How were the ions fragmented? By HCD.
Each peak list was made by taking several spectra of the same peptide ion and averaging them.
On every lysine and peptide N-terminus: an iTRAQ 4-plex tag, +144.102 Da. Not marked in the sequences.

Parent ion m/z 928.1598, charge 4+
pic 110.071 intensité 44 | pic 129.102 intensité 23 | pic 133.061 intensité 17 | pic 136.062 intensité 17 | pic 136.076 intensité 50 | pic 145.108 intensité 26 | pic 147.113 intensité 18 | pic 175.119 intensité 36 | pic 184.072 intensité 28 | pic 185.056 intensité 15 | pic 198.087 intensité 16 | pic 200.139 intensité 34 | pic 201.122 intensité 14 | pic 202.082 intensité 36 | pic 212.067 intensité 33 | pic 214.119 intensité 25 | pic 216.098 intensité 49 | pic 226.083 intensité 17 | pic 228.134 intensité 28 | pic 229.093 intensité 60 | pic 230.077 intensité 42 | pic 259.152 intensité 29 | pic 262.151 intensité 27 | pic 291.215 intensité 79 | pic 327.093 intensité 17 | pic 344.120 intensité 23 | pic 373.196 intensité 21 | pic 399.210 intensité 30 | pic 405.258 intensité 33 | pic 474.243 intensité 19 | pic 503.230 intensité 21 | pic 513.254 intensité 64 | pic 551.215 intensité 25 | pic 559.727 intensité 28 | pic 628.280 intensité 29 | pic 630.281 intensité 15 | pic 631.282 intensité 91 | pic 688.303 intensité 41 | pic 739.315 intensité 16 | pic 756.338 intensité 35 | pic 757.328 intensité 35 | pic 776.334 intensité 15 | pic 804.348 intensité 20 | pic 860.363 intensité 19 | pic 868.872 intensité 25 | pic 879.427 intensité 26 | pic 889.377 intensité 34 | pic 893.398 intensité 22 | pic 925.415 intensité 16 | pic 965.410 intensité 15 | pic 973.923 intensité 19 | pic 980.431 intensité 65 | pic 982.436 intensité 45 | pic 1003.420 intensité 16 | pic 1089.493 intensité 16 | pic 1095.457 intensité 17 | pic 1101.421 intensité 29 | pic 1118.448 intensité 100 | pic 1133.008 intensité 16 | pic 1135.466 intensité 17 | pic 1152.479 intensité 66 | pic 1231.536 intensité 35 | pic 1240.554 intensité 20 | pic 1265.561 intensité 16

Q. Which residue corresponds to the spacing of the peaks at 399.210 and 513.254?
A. The spacing of 114.044 matches asparagine (N), whose residue mass is 114.043.

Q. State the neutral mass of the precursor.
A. The m/z less the proton mass (1.00728), all multiplied by 4, is 3708.610 Da.

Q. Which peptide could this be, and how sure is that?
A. NNEEGSNNDINTSNVNIENNNIGDSHQDNHSR, almost certain

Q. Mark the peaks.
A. immonium H = 110.071 | intact tag = 145.108 | y(1) = 175.119 | int SN-H2O = 184.072 | int NT-H2O = 198.087 | int IN-CO = 200.139 | int SN = 202.082 | int NV = 214.119 | int NT = 216.098 | int IN = 228.134 | int NN = 229.093 | int ND = 230.077 | b(1) = 259.152 | y(2) = 262.151 | int NND = 344.120 | b(2) = 373.196 | y(3) = 399.210 | a(3) = 474.243 | y(4) = 513.254 | y(5) = 628.280 | b(4) = 631.282 | b(5) = 688.303 | y(6)-NH3 = 739.315 | y(6) = 756.338 | b(6)-H2O = 757.328 | y(14) 2+ = 804.348 | y(15)-NH3 2+ = 860.363 | y(15) 2+ = 868.872 | b(7) = 889.377 | y(7) = 893.398 | y(16) 2+ = 925.415 | y(17)-NH3 2+ = 973.923 | y(8) = 980.431 | y(17) 2+ = 982.436 | b(8) = 1003.420 | y(9) = 1095.457 | b(9)-NH3 = 1101.421 | b(9) = 1118.448 | y(10) = 1152.479 | b(10) = 1231.536 | y(11) = 1265.561

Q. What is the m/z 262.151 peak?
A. Peak m/z 262.151 -> y(2): the last 2 residues (SR), charge 1+.

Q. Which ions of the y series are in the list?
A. y1, y2, y3, y4, y5, y6, y7, y8, y9, y10, y11, y14, y15, y16 and y17.

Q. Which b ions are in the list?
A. b1, b2, b4, b5, b7, b8, b9 and b10.